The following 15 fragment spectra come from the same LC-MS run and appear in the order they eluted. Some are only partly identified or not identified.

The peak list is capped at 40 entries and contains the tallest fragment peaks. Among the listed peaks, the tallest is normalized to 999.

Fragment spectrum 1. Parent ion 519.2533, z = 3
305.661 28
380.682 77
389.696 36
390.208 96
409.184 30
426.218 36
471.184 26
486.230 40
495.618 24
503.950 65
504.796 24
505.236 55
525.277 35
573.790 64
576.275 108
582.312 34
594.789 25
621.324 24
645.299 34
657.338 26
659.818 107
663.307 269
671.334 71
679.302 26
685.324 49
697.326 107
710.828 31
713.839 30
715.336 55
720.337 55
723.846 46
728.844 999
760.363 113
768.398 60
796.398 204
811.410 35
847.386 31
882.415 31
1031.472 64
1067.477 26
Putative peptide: VDT[-18.0106]ARPSSPSADQSR
Assignment confidence: 0.80
Also possible: none in contention
Peak labels: 390.208 [y3]; 505.236 [y4]; 576.275 [y5]; 663.307 [y6]; 760.363 [y7]; 380.682 [y7^2]; 847.386 [y8]; 1031.472 [y10]; 671.334 [y13^2]; 728.844 [y14^2]; 486.230 [y14^3]; 525.277 [b5]; 796.398 [b8]; 645.299 [y6-H2O]; 720.337 [y14-NH3^2]; 389.696 [b8-H2O^2]; 768.398 [a8]

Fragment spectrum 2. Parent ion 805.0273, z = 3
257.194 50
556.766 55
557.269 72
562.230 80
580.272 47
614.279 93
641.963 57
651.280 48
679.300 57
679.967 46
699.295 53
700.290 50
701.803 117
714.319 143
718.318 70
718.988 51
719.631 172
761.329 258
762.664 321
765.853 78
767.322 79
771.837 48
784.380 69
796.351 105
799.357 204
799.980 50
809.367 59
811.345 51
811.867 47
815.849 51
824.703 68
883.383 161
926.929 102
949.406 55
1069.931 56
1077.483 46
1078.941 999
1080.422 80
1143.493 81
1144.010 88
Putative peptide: KKPADEDSDAEDNKAPHADDEL via the M+3 peak
Assignment confidence: 0.60
Also possible: KKPADEDSDAEDN[+0.9840]KAPHADDEL via the M+2 peak, 0.25
Peak labels for the leading candidate: 562.230 [y5]; 699.295 [y6]; 796.351 [y7]; 257.194 [b2]; 784.380 [b7]; 651.280 [b12^2]; 761.329 [y14-H2O^2]; 799.357 [b15-NH3^2]

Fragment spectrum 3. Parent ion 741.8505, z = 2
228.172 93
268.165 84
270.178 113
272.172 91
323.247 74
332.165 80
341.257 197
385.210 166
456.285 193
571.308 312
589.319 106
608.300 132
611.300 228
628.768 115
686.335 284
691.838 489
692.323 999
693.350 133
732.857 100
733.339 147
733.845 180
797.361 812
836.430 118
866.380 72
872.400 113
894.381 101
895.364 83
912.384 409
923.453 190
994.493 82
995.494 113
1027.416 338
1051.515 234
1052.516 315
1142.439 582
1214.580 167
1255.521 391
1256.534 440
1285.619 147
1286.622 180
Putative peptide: VKIDDN[+0.9840]GEYIC[+57.0215]R
Assignment confidence: 0.50
Also possible: VKLDDN[+0.9840]GEYIC[+57.0215]R, 0.50
Peak labels for the leading candidate: 611.300 [y4]; 797.361 [y6]; 912.384 [y7]; 1027.416 [y8]; 1142.439 [y9]; 1255.521 [y10]; 692.323 [y11^2]; 228.172 [b2]; 341.257 [b3]; 456.285 [b4]; 571.308 [b5]; 686.335 [b6]; 872.400 [b8]; 894.381 [y7-H2O]; 895.364 [y7-NH3]; 323.247 [b3-H2O]; 732.857 [p-H2O^2]; 733.339 [p-NH3^2]; 733.845 [p-NH3^2 iso1]; 1256.534 [y10 iso1]

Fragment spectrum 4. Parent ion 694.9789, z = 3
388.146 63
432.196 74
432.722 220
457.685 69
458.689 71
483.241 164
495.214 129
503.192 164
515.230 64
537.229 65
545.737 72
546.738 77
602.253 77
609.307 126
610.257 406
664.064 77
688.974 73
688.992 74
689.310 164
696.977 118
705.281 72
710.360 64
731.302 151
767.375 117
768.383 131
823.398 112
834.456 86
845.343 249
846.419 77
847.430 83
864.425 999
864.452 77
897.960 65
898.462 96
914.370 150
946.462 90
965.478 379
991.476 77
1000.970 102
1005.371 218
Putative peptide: none found

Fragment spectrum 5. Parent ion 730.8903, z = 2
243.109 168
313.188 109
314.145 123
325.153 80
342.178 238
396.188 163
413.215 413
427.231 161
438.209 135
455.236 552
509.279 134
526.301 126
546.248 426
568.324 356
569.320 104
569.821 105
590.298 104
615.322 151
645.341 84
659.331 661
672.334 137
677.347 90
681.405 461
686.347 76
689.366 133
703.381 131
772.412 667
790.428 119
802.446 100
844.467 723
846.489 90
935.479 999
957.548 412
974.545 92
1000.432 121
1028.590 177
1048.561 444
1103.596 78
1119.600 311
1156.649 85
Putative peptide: VNQALYLIC[+57.0215]T[-18.0106]GAR
Assignment confidence: 0.45
Also possible: VNQALYLLC[+57.0215]T[-18.0106]GAR, 0.45
Peak labels for the leading candidate: 546.248 [y5]; 659.331 [y6]; 772.412 [y7]; 935.479 [y8]; 1048.561 [y9]; 1119.600 [y10]; 342.178 [b3]; 413.215 [b4]; 526.301 [b5]; 689.366 [b6]; 802.446 [b7]; 615.322 [y11-H2O^2]; 325.153 [b3-NH3]; 396.188 [b4-NH3]; 672.334 [b6-NH3]; 243.109 [internal NQ]; 313.188 [internal QAL]; 314.145 [internal NQA]; 427.231 [internal NQAL]

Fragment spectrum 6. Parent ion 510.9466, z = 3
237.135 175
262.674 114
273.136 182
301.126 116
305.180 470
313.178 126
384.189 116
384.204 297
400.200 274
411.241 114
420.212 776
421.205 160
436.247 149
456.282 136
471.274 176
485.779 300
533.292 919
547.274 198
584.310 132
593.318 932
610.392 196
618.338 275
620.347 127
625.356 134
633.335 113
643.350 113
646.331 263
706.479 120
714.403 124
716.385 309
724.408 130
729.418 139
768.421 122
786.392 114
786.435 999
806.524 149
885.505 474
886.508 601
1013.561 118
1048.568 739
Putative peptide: VFVHYVGT[-18.0106]LLDGTK
Assignment confidence: 0.85
Also possible: none in contention
Elemental formula: C73H111N17O19; Precursor mass error: -4.1 ppm; Intensity explained: 66%
Peak labels: 305.180 [y3]; 420.212 [y4]; 533.292 [y5]; 729.418 [y7]; 786.435 [y8]; 885.505 [y9]; 1048.568 [y10]; 593.318 [y11^2]; 716.385 [y13^2]; 646.331 [b5]; 768.421 [y8-H2O]; 584.310 [y11-H2O^2]; 633.335 [b12-H2O^2]; 618.338 [a5]; 237.135 [internal VH]; 384.204 [internal FVH]; 400.200 [internal VHY]

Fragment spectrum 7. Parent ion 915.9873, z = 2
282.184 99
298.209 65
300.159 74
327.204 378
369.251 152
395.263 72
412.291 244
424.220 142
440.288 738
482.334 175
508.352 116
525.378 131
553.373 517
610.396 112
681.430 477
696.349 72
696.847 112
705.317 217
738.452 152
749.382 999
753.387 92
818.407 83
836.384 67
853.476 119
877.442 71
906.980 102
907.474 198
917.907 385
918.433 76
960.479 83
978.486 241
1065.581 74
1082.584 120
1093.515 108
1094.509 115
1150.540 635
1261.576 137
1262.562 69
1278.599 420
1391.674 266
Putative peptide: no confident match

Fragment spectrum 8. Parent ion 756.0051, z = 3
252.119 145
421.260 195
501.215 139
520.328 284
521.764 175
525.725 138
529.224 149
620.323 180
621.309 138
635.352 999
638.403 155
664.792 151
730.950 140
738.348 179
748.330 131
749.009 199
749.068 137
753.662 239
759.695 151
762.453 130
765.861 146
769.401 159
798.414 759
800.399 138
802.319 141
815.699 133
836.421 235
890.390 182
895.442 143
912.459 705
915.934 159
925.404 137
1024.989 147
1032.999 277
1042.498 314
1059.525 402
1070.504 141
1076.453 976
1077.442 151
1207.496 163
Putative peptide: STNTK[+57.0215]DDAEGMFNYDVFVR
Assignment confidence: 0.30
Also possible: none in contention
Peak labels: 421.260 [y3]; 520.328 [y4]; 635.352 [y5]; 798.414 [y6]; 912.459 [y7]; 1059.525 [y8]; 890.390 [b8]; 1076.453 [b10]; 1207.496 [b11]; 895.442 [y7-NH3]; 1042.498 [y8-NH3]; 802.319 [b7-NH3]; 501.215 [b9-H2O^2]

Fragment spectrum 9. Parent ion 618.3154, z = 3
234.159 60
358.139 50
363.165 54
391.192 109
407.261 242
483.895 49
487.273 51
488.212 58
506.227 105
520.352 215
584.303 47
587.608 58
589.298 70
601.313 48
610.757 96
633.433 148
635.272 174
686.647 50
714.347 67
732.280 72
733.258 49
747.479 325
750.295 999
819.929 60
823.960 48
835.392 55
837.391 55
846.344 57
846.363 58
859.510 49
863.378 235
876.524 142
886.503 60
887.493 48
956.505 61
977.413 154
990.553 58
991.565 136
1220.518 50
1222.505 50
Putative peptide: unidentified

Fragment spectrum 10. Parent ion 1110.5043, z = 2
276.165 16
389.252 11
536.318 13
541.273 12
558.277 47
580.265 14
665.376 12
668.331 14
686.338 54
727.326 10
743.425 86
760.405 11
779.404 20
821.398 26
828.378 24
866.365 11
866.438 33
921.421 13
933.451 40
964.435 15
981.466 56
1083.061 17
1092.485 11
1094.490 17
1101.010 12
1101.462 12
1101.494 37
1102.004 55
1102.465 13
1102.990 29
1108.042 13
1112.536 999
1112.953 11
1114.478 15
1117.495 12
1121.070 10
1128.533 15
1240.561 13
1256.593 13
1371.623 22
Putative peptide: unknown

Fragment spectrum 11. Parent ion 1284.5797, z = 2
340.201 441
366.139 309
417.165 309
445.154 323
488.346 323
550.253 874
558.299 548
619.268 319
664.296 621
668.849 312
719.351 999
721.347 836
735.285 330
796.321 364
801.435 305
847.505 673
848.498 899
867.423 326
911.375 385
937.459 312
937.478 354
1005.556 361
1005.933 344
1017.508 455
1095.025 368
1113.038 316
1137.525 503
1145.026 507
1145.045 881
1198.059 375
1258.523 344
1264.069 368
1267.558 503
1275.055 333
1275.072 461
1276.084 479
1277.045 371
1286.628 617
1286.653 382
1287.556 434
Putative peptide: YDTGINMDKVNEYSAFWEQTR via the M+1 peak
Assignment confidence: 0.75
Also possible: none in contention
Peak labels: 719.351 [y5]; 937.459 [y7]; 1145.026 [y19^2]; 550.253 [b5]; 664.296 [b6]; 1137.525 [b10]; 1275.072 [p-H2O^2]

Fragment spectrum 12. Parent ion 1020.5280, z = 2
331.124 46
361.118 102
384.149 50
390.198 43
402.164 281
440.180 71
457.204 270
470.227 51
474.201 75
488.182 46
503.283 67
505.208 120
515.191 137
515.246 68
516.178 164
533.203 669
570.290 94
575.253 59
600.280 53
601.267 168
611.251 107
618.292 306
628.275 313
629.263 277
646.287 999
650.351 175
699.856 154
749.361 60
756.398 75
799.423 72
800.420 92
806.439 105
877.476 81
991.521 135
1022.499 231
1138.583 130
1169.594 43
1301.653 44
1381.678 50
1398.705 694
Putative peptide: VEVDPFIAFQQSLQYQK
Assignment confidence: 0.60
Also possible: none in contention
Peak labels: 1169.594 [y9]; 799.423 [y13^2]; 800.420 [b7]

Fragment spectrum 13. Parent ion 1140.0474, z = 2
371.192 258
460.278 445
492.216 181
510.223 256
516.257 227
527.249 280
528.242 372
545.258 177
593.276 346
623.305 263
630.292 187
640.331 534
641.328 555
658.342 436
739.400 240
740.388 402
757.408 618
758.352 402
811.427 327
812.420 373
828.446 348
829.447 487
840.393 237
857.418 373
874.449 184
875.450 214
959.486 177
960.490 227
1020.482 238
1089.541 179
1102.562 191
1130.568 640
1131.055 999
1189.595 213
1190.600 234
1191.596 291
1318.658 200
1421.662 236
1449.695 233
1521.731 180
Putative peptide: VMVDANQVWDVDQAIEWMK via the M+2 peak
Assignment confidence: 0.90
Also possible: none in contention
Elemental formula: C101H153N25O31S2; Intensity explained: 14%
Peak labels: 593.276 [y4]; 1020.482 [y8]; 630.292 [b6]; 758.352 [b7]; 857.418 [b8]; 840.393 [b8-NH3]

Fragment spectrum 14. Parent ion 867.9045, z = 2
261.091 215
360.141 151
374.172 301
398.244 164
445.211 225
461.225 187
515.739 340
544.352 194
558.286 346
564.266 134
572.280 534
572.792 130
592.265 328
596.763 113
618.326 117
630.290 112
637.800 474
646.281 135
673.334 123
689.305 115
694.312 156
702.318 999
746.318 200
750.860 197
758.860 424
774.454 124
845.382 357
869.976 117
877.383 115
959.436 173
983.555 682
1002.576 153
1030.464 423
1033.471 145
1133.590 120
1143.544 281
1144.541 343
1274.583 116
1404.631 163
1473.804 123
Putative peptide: KC[+57.0215]N[+0.9840]NDIVNAIMELAE
Assignment confidence: 0.50
Also possible: KC[+57.0215]NN[+0.9840]DIVNAIMELAE, 0.45
Peak labels for the leading candidate: 461.225 [y4]; 592.265 [y5]; 746.318 [b6]; 845.382 [b7]; 959.436 [b8]; 1030.464 [b9]; 515.739 [b9^2]; 1143.544 [b10]; 572.280 [b10^2]; 1274.583 [b11]; 637.800 [b11^2]; 702.318 [b12^2]; 758.860 [b13^2]; 261.091 [internal ME]; 374.172 [internal IME]; 398.244 [internal IVNA]; 445.211 [internal AIME]; 1144.541 [b10 iso1]

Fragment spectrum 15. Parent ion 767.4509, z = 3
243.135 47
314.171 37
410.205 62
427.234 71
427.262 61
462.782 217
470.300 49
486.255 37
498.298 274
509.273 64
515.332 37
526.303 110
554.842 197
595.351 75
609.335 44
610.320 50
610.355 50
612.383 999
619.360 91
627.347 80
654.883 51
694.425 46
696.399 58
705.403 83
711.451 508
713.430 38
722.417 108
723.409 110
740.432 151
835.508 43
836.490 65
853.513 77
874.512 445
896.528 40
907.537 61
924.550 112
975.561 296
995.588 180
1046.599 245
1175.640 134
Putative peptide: QANLVTLLAALEATYVPLQIR via the M+3 peak
Assignment confidence: 0.90
Also possible: none in contention
Elemental formula: C105H177N27O30; Intensity explained: 26%
Peak labels: 427.234 [b4]; 526.303 [b5]; 627.347 [b6]; 740.432 [b7]; 853.513 [b8]; 924.550 [b9]; 995.588 [b10]; 410.205 [b4-NH3]; 509.273 [b5-NH3]; 609.335 [b6-H2O]; 610.320 [b6-NH3]; 722.417 [b7-H2O]; 723.409 [b7-NH3]; 835.508 [b8-H2O]; 836.490 [b8-NH3]; 907.537 [b9-NH3]; 314.171 [internal ALE]

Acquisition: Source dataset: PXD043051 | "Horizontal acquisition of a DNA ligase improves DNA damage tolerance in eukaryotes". This sample is of Adineta vaga origin. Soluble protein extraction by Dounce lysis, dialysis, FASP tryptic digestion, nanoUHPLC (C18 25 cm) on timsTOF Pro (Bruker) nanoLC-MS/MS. The sample: material: whole animal soluble protein extract. The digest was prepared with trypsin. Recorded on timsTOF Pro.